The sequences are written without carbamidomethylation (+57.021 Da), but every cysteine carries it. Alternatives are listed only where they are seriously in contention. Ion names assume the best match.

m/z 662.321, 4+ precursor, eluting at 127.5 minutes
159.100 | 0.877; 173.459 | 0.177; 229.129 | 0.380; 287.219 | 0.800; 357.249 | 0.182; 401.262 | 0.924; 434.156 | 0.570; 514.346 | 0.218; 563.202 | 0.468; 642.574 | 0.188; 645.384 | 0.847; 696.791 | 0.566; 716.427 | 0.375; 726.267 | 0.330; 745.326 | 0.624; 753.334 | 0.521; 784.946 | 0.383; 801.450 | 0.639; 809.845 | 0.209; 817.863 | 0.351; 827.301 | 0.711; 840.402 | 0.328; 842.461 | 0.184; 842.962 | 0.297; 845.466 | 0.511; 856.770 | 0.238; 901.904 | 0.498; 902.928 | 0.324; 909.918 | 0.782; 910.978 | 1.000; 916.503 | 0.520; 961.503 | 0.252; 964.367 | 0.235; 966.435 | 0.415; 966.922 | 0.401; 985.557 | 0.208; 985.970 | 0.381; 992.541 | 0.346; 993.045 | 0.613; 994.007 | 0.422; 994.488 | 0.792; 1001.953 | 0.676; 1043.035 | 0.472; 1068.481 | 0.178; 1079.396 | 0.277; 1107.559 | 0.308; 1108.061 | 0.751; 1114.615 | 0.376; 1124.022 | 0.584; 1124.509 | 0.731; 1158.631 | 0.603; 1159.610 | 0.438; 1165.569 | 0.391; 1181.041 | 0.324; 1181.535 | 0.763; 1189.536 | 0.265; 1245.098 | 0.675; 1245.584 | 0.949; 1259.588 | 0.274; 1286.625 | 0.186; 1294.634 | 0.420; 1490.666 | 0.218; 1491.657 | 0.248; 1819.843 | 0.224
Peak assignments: z1 = 159.100 | z3 = 434.156 | z4 = 563.202 | z5 = 726.267 | z6 = 827.301 | z7 = 964.367 | z8 = 1079.396 | z12²⁺ = 745.326 | z13²⁺ = 809.845 | z15²⁺ = 901.904 | z16²⁺ = 966.435 | z17²⁺ = 1001.953 | z19²⁺ = 1124.022 | z20²⁺ = 1181.041 | c2 = 287.219 | c3 = 401.262 | c4 = 514.346 | c5 = 645.384 | c6 = 716.427 | c7 = 845.466 | c8 = 916.503 | c10 = 1158.631 | c14²⁺ = 784.946 | c15²⁺ = 842.461 | c16²⁺ = 910.978 | c17²⁺ = 961.503 | c18²⁺ = 1043.035 | c19²⁺ = 1107.559 | c21²⁺ = 1245.098 | z12+H = 1490.666 | c15²⁺ iso1 = 842.962 | c19²⁺ iso1 = 1108.061 | z20²⁺ iso1 = 1181.535 | z12+H iso1 = 1491.657
Candidate: IRNLMAEALEIPVTDHTYEDCR
Confidence in the match: 0.99
Chemical formula: C112H180N32O38S2
Calculated monoisotopic mass: 2645.2578 Da
Intensity explained: 58%
Source protein: Lysophosphatidylcholine acyltransferase 2 (Lpcat2, Q8BYI6)
Location: 306-327
Organism: Mus musculus
Residues the ladder does not order: I1-R2, I11-T14, D20-C21

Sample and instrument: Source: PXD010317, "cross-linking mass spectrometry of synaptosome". The sample analysed here came from Mus musculus. The sample: run type: fraction series; strain: C57BL/6; material: hippocampus; extract: synaptosome fraction; treatment: DSSO cross-linking; fraction: SCX fraction 18. The proteins were cleaved with trypsin. Measured on LTQ Orbitrap Elite (ETD).